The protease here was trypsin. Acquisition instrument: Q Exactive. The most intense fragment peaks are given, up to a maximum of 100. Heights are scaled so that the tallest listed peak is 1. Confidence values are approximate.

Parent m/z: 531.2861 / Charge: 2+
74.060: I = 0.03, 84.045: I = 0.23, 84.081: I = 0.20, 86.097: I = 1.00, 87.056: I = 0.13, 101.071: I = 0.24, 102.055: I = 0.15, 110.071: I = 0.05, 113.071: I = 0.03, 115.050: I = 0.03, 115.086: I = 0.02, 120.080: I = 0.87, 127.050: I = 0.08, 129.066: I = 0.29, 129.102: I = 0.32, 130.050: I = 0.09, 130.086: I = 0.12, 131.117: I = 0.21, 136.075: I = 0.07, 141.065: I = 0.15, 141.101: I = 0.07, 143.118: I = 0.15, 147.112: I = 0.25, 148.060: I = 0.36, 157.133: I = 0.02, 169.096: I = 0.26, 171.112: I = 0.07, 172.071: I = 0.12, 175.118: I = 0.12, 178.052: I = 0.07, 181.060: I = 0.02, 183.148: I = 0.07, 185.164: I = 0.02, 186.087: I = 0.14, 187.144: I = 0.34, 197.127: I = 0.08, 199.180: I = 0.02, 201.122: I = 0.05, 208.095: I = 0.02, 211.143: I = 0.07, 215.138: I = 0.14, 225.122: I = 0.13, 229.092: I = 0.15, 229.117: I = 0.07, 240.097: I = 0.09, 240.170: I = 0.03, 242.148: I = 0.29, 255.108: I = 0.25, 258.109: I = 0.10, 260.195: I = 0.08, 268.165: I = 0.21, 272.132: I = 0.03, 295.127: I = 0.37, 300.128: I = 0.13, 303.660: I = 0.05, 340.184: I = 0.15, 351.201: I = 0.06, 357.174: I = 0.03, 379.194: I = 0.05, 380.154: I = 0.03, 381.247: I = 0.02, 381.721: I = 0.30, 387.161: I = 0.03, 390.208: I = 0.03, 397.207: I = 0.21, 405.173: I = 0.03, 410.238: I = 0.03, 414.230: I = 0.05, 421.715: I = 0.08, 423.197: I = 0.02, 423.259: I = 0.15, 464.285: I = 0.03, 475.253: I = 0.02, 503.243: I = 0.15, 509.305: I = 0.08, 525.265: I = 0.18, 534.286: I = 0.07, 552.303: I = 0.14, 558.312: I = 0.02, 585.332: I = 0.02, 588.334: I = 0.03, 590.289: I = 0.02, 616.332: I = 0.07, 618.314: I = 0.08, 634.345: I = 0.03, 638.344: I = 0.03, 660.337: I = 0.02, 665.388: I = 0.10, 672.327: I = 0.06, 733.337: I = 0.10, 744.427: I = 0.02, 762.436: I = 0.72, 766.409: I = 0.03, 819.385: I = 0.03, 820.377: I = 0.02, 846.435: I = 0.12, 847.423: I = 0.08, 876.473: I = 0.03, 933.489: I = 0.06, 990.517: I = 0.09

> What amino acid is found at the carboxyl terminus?
Residue: lysine (K).

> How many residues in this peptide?
Number of residues: 10.

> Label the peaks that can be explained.
147.11: y1 | 260.20: y2 | 423.26: y3 | 552.30: y4 | 665.39: y5 | 762.44: y6 | 381.72: y6^2+ | 876.47: y7 | 933.49: y8 | 990.52: y9 | 129.07: b2 | 186.09: b3 | 300.13: b4 | 129.10: y1-H2O | 130.09: y1-NH3 | 534.29: y4-H2O | 744.43: y6-H2O | 380.15: b5-NH3 | 101.07: a2 | 272.13: a4 | 229.09: int. GGN | 340.18: int. PLE | 616.33: int. PLEYL | 84.05: imm. E-H2O | 84.08: imm. K-NH3 | 86.10: imm. L/I | 87.06: imm. N | 102.06: imm. E | 136.08: imm. Y

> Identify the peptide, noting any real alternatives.
  AGGNPLEYLK | secure